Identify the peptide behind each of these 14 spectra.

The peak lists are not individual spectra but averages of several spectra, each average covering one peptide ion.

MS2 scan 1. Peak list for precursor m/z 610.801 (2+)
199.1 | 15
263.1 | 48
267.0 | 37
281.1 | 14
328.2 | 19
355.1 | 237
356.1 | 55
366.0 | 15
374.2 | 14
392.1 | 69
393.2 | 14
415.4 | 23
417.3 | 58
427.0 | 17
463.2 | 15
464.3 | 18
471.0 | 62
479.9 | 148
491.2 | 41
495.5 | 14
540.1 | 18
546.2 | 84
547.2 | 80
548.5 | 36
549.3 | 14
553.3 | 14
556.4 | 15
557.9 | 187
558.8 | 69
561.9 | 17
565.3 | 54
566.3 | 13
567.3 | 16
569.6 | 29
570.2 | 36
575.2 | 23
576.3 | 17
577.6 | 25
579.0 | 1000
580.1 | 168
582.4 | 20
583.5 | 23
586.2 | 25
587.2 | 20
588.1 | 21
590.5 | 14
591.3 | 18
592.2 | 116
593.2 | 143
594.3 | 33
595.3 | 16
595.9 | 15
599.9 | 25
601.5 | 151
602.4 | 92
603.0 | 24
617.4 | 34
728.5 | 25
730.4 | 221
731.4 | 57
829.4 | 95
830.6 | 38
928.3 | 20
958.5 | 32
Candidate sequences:
- M[Oxidation]DEVLAENKR (99%)
Intensity explained: 28%
Bond coverage: 6 of 9
Ions assigned:
417.3	y(3)
546.2	y(4)
617.4	y(5)
730.4	y(6)
829.4	y(7)
415.4	y(7)^2+
958.5	y(8)
479.9	y(8)^2+
263.1	b(2)
392.1	b(3)
491.2	b(4)
586.2	b(5)-H2O
601.5	precursor-H2O^2+
393.2	b(3) M+1
731.4	y(6) M+1
830.6	y(7) M+1

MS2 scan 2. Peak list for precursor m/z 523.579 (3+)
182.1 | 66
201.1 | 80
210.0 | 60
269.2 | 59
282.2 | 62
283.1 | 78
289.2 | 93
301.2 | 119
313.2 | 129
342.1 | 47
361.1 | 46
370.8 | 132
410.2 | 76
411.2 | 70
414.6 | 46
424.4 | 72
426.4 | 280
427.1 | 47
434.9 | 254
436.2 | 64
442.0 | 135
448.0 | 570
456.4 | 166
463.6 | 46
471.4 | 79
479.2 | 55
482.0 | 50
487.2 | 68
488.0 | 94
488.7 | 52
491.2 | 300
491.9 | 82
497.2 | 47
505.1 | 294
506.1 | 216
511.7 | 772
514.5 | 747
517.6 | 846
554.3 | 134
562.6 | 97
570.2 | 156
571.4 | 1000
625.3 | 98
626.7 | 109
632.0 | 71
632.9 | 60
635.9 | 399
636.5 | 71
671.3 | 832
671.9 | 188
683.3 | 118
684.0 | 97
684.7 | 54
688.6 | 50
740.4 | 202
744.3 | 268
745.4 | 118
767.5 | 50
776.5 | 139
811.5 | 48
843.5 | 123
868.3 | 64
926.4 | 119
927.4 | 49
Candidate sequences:
- QVAEC[Carbamidomethyl]IQDAQHNR (99%)
Intensity explained: 53%
Bond coverage: 10 of 12
Ions assigned:
289.2	y(2)
426.4	y(3)
554.3	y(4)
625.3	y(5)
313.2	y(5)^2+
740.4	y(6)
370.8	y(6)^2+
868.3	y(7)
434.9	y(7)^2+
491.2	y(8)^2+
571.4	y(9)^2+
635.9	y(10)^2+
671.3	y(11)^2+
448.0	y(11)^3+
282.2	b(3)-NH3
410.2	b(4)-H2O
570.2	b(5)-H2O
683.3	b(6)-H2O
811.5	b(7)-H2O
926.4	b(8)-H2O
517.6	precursor-H2O^3+
927.4	b(8)-H2O M+1

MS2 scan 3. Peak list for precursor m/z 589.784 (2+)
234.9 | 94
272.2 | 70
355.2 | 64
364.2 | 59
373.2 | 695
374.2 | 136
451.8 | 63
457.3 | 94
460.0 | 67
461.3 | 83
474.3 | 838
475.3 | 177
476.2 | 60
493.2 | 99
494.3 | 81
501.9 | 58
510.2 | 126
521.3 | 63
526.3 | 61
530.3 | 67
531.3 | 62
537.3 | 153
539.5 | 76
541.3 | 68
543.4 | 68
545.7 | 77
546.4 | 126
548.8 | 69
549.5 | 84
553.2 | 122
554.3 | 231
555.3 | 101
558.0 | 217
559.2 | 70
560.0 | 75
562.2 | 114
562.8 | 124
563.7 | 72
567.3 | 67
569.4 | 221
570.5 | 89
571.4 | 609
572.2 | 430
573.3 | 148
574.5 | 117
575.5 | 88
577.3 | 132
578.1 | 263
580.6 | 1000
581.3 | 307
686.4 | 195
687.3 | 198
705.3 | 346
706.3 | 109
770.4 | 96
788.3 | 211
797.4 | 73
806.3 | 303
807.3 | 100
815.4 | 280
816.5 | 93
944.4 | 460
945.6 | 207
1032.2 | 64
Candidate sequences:
- SM[Oxidation]EEVLTPEK (99%)
Intensity explained: 52%
Bond coverage: 6 of 9
Ions assigned:
373.2	y(3)
474.3	y(4)
686.4	y(6)
815.4	y(7)
944.4	y(8)
546.4	y(9)^2+
364.2	b(3)
493.2	b(4)
705.3	b(6)
806.3	b(7)
355.2	y(3)-H2O
457.3	y(4)-NH3
797.4	y(7)-H2O
687.3	b(6)-H2O
788.3	b(7)-H2O
580.6	precursor-H2O^2+
374.2	y(3) M+1
475.3	y(4) M+1
706.3	b(6) M+1
807.3	b(7) M+1
816.5	y(7) M+1
945.6	y(8) M+1

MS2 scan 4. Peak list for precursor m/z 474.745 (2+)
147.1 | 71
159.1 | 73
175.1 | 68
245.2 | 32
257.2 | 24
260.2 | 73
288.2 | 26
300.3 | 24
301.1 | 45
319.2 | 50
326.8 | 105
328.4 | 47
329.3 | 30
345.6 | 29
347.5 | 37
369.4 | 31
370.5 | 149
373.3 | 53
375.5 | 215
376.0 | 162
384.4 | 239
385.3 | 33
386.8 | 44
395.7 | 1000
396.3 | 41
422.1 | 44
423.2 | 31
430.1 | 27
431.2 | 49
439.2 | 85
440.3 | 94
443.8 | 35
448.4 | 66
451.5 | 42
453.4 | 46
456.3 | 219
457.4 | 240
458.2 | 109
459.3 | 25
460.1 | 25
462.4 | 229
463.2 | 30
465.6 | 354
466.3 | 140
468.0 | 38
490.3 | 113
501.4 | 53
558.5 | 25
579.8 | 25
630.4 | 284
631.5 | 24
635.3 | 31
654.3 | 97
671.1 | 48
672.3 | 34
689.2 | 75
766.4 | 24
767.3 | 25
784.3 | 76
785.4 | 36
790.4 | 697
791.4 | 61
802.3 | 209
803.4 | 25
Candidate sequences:
- SAC[Carbamidomethyl]EQILK (99%)
Intensity explained: 49%
Bond coverage: 6 of 7
Ions assigned:
147.1	y(1)
260.2	y(2)
373.3	y(3)
501.4	y(4)
630.4	y(5)
790.4	y(6)
395.7	y(6)^2+
159.1	b(2)
319.2	b(3)
689.2	b(6)
802.3	b(7)
301.1	b(3)-H2O
430.1	b(4)-H2O
784.3	b(7)-H2O
465.6	precursor-H2O^2+
631.5	y(5) M+1
791.4	y(6) M+1
803.4	b(7) M+1

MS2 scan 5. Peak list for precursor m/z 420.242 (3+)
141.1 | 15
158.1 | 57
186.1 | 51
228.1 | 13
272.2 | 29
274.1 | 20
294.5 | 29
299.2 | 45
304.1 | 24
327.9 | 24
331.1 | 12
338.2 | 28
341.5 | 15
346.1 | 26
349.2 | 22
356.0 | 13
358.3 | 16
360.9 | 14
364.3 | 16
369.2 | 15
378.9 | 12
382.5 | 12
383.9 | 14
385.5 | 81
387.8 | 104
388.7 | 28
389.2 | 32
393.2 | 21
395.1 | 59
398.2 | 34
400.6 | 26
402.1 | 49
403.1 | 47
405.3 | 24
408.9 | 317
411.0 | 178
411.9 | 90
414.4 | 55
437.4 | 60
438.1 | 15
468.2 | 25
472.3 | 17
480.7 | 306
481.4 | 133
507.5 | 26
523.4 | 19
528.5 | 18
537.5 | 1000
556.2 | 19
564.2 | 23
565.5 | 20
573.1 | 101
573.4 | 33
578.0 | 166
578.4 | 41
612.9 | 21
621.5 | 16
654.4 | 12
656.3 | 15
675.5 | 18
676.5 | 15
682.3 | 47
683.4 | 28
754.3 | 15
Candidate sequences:
- NALSVVSSTRPK (99%)
Intensity explained: 46%
Bond coverage: 6 of 11
Ions assigned:
338.2	y(6)^2+
387.8	y(7)^2+
437.4	y(8)^2+
480.7	y(9)^2+
537.5	y(10)^2+
573.1	y(11)^2+
186.1	b(2)
299.2	b(3)
468.2	b(5)-NH3
158.1	a(2)

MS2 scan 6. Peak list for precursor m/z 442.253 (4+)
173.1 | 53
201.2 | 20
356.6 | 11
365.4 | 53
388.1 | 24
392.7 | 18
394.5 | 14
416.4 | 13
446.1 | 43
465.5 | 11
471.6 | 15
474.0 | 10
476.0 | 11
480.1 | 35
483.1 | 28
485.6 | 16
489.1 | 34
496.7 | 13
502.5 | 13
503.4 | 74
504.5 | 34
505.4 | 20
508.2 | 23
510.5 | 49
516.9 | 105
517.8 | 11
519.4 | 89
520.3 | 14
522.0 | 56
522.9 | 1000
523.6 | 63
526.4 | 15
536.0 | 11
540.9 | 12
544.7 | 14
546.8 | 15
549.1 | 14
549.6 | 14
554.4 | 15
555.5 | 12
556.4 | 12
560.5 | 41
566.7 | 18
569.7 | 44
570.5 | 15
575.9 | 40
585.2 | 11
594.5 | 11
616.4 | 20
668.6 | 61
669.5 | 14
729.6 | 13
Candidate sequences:
- SLTEHRTPDILSRLK (99%)
Intensity explained: 66%
Bond coverage: 6 of 14
Ions assigned:
503.4	y(4)
616.4	y(5)
365.4	y(6)^2+
522.0	y(9)^2+
668.6	y(11)^2+
522.9	y(13)^3+
201.2	b(2)
519.4	b(9)^2+
575.9	b(10)^2+
516.9	y(13)-H2O^3+
173.1	a(2)

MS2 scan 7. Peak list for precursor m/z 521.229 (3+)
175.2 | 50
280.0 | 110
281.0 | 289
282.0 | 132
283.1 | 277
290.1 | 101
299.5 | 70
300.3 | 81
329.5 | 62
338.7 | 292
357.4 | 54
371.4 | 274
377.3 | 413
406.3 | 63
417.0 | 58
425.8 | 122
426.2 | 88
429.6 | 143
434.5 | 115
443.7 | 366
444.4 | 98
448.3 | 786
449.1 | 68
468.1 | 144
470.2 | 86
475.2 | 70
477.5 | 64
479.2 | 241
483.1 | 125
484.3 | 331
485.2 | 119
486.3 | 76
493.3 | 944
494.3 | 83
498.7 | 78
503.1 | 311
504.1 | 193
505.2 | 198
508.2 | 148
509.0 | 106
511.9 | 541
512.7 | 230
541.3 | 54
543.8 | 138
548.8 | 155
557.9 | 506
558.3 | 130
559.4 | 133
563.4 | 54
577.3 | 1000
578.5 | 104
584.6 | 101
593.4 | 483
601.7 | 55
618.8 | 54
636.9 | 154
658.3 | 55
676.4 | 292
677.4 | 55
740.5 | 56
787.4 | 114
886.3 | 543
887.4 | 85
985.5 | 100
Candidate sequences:
- SSSHGDSEVVEASDR (99%)
Intensity explained: 54%
Bond coverage: 7 of 14
Ions assigned:
290.1	y(2)
377.3	y(3)
448.3	y(4)
577.3	y(5)
676.4	y(6)
338.7	y(6)^2+
658.3	b(7)
787.4	b(8)
886.3	b(9)
443.7	b(9)^2+
985.5	b(10)
493.3	b(10)^2+
557.9	b(11)^2+
593.4	b(12)^2+
636.9	b(13)^2+
484.3	b(10)-H2O^2+
548.8	b(11)-H2O^2+
449.1	y(4) M+1
677.4	y(6) M+1
887.4	b(9) M+1

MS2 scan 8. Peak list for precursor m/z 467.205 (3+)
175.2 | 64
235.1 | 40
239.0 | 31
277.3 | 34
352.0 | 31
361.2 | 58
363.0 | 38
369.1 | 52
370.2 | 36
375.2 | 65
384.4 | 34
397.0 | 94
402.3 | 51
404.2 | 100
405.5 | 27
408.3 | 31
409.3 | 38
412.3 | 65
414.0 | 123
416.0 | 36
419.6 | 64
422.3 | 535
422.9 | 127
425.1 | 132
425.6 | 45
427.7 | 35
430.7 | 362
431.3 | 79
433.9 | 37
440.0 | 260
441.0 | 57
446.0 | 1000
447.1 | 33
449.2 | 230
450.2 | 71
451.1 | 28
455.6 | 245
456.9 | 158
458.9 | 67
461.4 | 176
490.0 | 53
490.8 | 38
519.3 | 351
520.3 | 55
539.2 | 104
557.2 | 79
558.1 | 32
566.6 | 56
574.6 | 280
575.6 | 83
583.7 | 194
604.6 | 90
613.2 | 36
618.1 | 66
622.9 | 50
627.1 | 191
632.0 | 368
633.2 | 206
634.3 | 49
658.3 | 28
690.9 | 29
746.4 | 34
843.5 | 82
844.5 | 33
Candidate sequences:
- M[Oxidation]SQGHPLNDNDR (99%)
Intensity explained: 29%
Bond coverage: 7 of 11
Ions assigned:
175.2	y(1)
404.2	y(3)
746.4	y(6)
843.5	y(7)
422.3	y(7)^2+
583.7	y(10)^2+
627.1	y(11)^2+
235.1	b(2)
363.0	b(3)
557.2	b(5)
539.2	b(5)-H2O
519.3	y(4) or y(9)^2+
604.6	b(11)-H2O^2+ or b(11)-NH3^2+
461.4	precursor-H2O^3+
558.1	b(5) M+1
844.5	y(7) M+1

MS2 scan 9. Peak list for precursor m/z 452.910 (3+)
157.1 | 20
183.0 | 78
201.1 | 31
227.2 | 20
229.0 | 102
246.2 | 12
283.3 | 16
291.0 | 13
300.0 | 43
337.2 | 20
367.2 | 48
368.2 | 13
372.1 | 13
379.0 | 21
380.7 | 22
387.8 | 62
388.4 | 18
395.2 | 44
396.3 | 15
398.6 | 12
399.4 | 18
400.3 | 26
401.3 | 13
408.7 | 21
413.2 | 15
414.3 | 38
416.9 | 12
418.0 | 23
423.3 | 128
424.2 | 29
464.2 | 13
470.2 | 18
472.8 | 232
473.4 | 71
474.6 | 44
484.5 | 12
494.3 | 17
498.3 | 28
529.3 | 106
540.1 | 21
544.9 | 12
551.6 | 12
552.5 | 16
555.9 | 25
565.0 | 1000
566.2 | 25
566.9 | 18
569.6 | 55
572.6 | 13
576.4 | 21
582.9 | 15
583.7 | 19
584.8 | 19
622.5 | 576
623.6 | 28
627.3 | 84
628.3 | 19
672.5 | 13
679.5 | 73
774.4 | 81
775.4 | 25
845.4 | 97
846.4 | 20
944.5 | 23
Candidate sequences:
- LDALVAFEDHVK (99%)
Intensity explained: 72%
Bond coverage: 8 of 11
Ions assigned:
498.3	y(4)
627.3	y(5)
774.4	y(6)
387.8	y(6)^2+
845.4	y(7)
423.3	y(7)^2+
944.5	y(8)
472.8	y(8)^2+
529.3	y(9)^2+
565.0	y(10)^2+
622.5	y(11)^2+
229.0	b(2)
300.0	b(3)
395.2	b(4)-H2O
201.1	a(2)
396.3	b(4)-H2O M+1
628.3	y(5) M+1
775.4	y(6) M+1
846.4	y(7) M+1

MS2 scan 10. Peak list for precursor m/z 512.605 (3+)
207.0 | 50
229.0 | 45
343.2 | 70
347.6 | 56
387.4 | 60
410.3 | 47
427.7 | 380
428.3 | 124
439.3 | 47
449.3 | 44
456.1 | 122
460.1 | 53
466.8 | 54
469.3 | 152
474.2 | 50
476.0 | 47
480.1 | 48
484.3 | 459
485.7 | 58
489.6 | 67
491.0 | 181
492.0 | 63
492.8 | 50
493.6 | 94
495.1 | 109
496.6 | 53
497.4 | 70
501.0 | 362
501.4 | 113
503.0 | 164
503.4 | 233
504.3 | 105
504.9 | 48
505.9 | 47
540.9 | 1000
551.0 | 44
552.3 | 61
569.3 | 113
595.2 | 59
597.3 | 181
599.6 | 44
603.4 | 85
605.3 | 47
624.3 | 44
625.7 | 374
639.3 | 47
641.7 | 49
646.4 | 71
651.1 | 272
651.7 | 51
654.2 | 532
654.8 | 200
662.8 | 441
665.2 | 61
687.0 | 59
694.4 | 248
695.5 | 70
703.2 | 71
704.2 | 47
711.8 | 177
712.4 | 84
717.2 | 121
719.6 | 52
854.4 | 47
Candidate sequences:
- LDNILLC[Carbamidomethyl]PDGHIR (99%)
Intensity explained: 41%
Bond coverage: 8 of 12
Ions assigned:
597.3	y(5)
694.4	y(6)
854.4	y(7)
427.7	y(7)^2+
484.3	y(8)^2+
540.9	y(9)^2+
654.2	y(11)^2+
711.8	y(12)^2+
343.2	b(3)
456.1	b(4)
569.3	b(5)
552.3	b(5)-NH3
695.5	y(6) M+1

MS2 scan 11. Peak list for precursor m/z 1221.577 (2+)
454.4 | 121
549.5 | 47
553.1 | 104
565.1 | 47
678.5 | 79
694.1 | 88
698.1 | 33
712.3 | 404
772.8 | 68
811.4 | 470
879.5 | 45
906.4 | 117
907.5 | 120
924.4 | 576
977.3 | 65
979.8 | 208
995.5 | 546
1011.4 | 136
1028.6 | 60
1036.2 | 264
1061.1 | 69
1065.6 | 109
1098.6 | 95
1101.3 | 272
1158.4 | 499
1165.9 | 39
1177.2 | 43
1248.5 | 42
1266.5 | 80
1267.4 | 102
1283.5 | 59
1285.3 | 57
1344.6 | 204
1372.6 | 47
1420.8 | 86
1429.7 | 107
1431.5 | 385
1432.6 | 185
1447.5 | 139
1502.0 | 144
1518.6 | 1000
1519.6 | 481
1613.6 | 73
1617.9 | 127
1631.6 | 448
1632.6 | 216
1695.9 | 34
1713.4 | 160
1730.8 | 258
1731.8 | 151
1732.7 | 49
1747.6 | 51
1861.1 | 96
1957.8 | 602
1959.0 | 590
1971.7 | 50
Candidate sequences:
- IQENPNDISSWYALVEEYGSK (99%)
Intensity explained: 82%
Bond coverage: 10 of 20
Ions assigned:
454.4	y(4)
712.3	y(6)
995.5	y(9)
1158.4	y(10)
1344.6	y(11)
1431.5	y(12)
1518.6	y(13)
1631.6	y(14)
1957.8	y(17)
979.8	y(17)^2+
1101.3	y(19)^2+
1011.4	b(9)
1098.6	b(10)
1447.5	b(12)
1730.8	b(15)
694.1	y(6)-H2O
977.3	y(9)-H2O
678.5	b(6)-H2O
1266.5	b(11)-H2O
1267.4	b(11)-NH3
1429.7	b(12)-H2O
1971.7	b(17)-NH3
811.4	y(7) or b(7)
906.4	b(8)-H2O or y(8)-H2O
907.5	b(8)-NH3 or y(8)-NH3
924.4	y(8) or b(8)
1432.6	y(12) M+1
1519.6	y(13) M+1
1632.6	y(14) M+1
1731.8	b(15) M+1
1959.0	y(17) M+1

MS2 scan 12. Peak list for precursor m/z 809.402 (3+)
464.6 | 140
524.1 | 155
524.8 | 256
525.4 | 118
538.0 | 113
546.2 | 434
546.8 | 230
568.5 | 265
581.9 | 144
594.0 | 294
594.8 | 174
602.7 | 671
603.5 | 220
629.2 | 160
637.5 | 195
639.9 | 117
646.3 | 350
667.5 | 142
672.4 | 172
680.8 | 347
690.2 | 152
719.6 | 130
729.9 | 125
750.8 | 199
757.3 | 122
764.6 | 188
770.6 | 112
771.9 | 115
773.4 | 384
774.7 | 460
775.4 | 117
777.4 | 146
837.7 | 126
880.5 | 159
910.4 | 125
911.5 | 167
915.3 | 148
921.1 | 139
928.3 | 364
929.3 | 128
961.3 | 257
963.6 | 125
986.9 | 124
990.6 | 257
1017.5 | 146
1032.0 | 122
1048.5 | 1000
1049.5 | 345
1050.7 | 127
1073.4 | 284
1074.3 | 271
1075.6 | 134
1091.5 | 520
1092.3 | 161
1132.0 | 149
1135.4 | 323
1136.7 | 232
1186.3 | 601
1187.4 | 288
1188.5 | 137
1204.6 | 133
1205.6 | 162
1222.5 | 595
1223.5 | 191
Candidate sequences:
- QPIDNVNM[Oxidation]YLSSPNFLETSLK (99%)
Intensity explained: 41%
Bond coverage: 7 of 20
Ions assigned:
1048.5	y(9)
1135.4	y(10)
568.5	y(10)^2+
1222.5	y(11)
880.5	y(15)^2+
986.9	y(17)^2+
928.3	b(8)
1091.5	b(9)
602.7	b(10)^2+
646.3	b(11)^2+
910.4	b(8)-H2O
1073.4	b(9)-H2O
680.8	b(12)-H2O^2+
690.2	y(6) or b(12)^2+
929.3	b(8) M+1
1049.5	y(9) M+1
1092.3	b(9) M+1
1223.5	y(11) M+1

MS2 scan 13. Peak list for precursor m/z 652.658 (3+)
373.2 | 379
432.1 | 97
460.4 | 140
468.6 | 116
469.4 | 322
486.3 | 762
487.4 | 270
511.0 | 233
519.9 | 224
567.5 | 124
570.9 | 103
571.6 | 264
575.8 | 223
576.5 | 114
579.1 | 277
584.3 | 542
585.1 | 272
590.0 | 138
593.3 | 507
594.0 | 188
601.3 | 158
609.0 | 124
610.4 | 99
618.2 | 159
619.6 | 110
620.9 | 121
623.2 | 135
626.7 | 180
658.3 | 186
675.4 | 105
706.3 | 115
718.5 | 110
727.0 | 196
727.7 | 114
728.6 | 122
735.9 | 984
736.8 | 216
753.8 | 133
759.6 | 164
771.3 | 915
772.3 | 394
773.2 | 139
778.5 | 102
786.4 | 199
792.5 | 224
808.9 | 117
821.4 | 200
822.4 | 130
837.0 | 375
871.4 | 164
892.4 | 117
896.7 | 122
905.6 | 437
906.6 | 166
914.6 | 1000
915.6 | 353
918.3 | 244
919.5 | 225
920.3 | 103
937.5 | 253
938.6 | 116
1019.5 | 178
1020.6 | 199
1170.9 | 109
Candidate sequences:
- KSTDKDFDTFLGDLPEK (99%)
Intensity explained: 55%
Bond coverage: 11 of 16
Ions assigned:
373.2	y(3)
486.3	y(4)
601.3	y(5)
658.3	y(6)
771.3	y(7)
918.3	y(8)
1019.5	y(9)
914.6	y(16)^2+
432.1	b(4)
675.4	b(6)
937.5	b(8)
469.4	b(8)^2+
519.9	b(9)^2+
593.3	b(10)^2+
735.9	b(13)^2+
792.5	b(14)^2+
905.6	b(16)^2+
727.0	b(13)-H2O^2+
584.3	b(10)-H2O^2+ or y(5)-NH3
487.4	y(4) M+1
772.3	y(7) M+1
938.6	b(8) M+1

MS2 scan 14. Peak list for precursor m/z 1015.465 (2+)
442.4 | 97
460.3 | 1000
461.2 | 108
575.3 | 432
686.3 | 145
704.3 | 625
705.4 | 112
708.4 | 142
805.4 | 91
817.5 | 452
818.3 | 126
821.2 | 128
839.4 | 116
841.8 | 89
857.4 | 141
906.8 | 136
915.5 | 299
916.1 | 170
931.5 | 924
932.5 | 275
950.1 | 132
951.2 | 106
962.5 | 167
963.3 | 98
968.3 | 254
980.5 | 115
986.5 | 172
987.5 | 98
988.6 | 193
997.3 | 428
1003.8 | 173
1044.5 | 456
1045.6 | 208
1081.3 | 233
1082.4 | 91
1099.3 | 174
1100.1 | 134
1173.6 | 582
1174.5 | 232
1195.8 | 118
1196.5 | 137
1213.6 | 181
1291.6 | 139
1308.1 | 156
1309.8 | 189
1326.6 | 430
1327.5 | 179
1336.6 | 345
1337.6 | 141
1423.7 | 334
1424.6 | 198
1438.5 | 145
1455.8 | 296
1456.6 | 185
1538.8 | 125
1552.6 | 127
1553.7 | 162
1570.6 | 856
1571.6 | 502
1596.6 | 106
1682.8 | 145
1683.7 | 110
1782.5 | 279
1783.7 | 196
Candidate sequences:
- ISFSGDSYELNIEDPDTK (99%)
Intensity explained: 71%
Bond coverage: 12 of 17
Ions assigned:
460.3	y(4)
575.3	y(5)
704.3	y(6)
817.5	y(7)
931.5	y(8)
1044.5	y(9)
1173.6	y(10)
1336.6	y(11)
1423.7	y(12)
1538.8	y(13)
1682.8	y(15)
915.5	y(16)^2+
857.4	b(8)
986.5	b(9)
1213.6	b(11)
1326.6	b(12)
1455.8	b(13)
1570.6	b(14)
686.3	y(6)-H2O
839.4	b(8)-H2O
968.3	b(9)-H2O
1196.5	b(11)-NH3
1552.6	b(14)-H2O
1553.7	b(14)-NH3
461.2	y(4) M+1
705.4	y(6) M+1
932.5	y(8) M+1
987.5	b(9) M+1
1045.6	y(9) M+1
1174.5	y(10) M+1
1327.5	b(12) M+1
1337.6	y(11) M+1
1424.6	y(12) M+1
1571.6	b(14) M+1
1683.7	y(15) M+1

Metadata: The sample is from Schizosaccharomyces pombe. The spectra were recorded with CID fragmentation. Fragment masses are of low resolution, good to about 0.5 m/z.